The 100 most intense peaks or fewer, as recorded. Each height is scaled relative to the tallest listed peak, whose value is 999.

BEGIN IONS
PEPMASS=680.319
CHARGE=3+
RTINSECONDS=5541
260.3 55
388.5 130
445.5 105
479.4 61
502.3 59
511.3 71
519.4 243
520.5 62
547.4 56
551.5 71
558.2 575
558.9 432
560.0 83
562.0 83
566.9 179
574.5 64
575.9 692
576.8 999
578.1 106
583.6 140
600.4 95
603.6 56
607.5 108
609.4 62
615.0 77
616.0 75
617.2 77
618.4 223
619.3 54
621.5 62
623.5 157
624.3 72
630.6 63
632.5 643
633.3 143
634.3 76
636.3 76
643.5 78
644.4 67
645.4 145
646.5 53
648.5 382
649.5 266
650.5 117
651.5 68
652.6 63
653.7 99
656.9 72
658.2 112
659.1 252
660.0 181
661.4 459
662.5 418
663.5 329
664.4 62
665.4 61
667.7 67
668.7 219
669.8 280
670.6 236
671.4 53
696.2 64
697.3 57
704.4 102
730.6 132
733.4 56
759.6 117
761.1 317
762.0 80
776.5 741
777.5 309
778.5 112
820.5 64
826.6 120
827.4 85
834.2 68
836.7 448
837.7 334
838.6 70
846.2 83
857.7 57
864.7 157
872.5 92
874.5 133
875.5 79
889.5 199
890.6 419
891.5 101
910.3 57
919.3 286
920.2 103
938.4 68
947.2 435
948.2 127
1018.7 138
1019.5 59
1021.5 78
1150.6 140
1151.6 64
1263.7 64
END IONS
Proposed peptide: AMKDEEK[+42.0106]M[+15.9949]ELQEMQLK
ID confidence: 0.80
Ions assigned:
776.5  y6
575.9  b9²⁺
632.5  b10²⁺
947.2  b15²⁺
890.6  b14²⁺
648.5  y5
761.1  b12²⁺
777.5  y6 isotope
919.3  y14²⁺
519.4  y4
668.7  y10²⁺
889.5  y7
566.9  b9-H2O²⁺
623.5  b10-H2O²⁺
1150.6  b9
583.6  y9²⁺
1018.7  y8
874.5  b7
388.5  y3
826.6  b13²⁺
445.5  y7²⁺
704.4  b6
872.5  y7-NH3
875.5  b7 isotope
1021.5  b8
511.3  b8²⁺
1151.6  b9 isotope
1263.7  b10
520.5  y4 isotope
1019.5  y8 isotope

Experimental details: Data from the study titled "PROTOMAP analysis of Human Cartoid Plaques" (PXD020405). organism=Homo sapiens. Experimental condition: material: carotid atherosclerotic plaque tissue; clinical group: carotid atherosclerosis; method: SDS-PAGE in-gel tryptic digest, label-free LC-MS/MS; fraction: gel band 14. Enzyme: trypsin. Fragment ions were generated by CID. Fragments were measured at unit resolution, so match them within 0.5 m/z.